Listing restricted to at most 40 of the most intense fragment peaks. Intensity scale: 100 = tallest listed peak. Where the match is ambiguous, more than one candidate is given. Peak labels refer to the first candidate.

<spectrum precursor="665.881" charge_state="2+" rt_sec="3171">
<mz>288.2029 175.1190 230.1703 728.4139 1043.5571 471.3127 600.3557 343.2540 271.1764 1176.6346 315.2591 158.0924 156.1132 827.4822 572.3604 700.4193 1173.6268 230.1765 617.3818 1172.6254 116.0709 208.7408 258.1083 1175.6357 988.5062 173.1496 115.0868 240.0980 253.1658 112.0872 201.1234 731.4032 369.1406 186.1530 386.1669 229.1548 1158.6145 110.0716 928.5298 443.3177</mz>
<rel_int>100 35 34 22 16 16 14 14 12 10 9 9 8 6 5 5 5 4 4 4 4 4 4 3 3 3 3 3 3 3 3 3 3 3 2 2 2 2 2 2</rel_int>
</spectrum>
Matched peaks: [(175.1190, "y1 +R"), (288.2029, "y2 +L"), (731.4032, "y6"), (988.5062, "y8 +QE"), (343.2540, "b1 +(tmt)-L"), (471.3127, "b2 +Q"), (600.3557, "b3 +E"), (728.4139, "b4 +Q"), (827.4822, "b5 +V"), (928.5298, "b6 +T"), (1043.5571, "b7 +D"), (158.0924, "y1-17"), (271.1764, "y2-17"), (315.2591, "a1"), (443.3177, "a2"), (572.3604, "a3"), (700.4193, "a4"), (201.1234, "internal VT"), (240.0980, "internal QE-18"), (258.1083, "internal QE"), (386.1669, "internal QEQ"), (112.0872, "imm R-17"), (230.1703, "whole tag")]
Proposed sequence: (tmt)-LQEQVTDLR, probability 99%
Mods: a TMT 6/10/11-plex tag on the N-terminus
Chemical formula: C54[13C]4H100N15[15N]O19
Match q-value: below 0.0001
From protein: Nucleoprotein TPR (TPR, P12270)
Location: 700-708
Species: Homo sapiens

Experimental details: The sample was sourced from Homo sapiens. The sample: run type: fraction series; material: cells; fraction: 2. The digestion used trypsin. The peptide ions were fragmented by HCD; the mass spectrometer was Q Exactive HF.